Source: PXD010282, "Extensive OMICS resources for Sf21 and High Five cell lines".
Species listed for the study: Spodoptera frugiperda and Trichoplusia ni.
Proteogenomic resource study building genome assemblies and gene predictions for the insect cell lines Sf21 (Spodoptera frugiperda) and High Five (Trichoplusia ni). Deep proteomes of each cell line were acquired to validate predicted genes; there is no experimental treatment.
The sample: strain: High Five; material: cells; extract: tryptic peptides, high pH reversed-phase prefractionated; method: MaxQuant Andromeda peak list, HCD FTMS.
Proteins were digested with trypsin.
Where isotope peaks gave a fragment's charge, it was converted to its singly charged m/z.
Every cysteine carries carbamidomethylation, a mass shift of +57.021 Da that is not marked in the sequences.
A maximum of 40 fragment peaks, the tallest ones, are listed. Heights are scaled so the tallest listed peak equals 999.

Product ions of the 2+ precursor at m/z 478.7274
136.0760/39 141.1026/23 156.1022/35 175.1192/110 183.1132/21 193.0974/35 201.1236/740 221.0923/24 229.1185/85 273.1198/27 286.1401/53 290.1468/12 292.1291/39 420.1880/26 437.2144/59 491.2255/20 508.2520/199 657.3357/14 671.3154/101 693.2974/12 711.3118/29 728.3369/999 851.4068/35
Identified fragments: y1 = 175.1192 | y2 = 290.1468 | y3 = 437.2144 | y4 = 508.2520 | y5 = 671.3154 | y6 = 728.3369 | b2 = 229.1185 | b3 = 286.1401 | y2-NH3 = 273.1198 | y3-NH3 = 420.1880 | y4-NH3 = 491.2255 | y6-NH3 = 711.3118 | a2 = 201.1236 | int(GY-CO) = 193.0974 | int(GY) = 221.0923 | int(GYA) = 292.1291 | immonium Y = 136.0760
Peptide call: DIGYAFDR (confident)
Modifications: none; Error: +0.3 ppm; Backbone bonds with an ion: 6 of 7; From protein: Programmed cell death protein 4 (LOC113492296, A0A7E5VB81); Measured neutral mass: 955.440 Da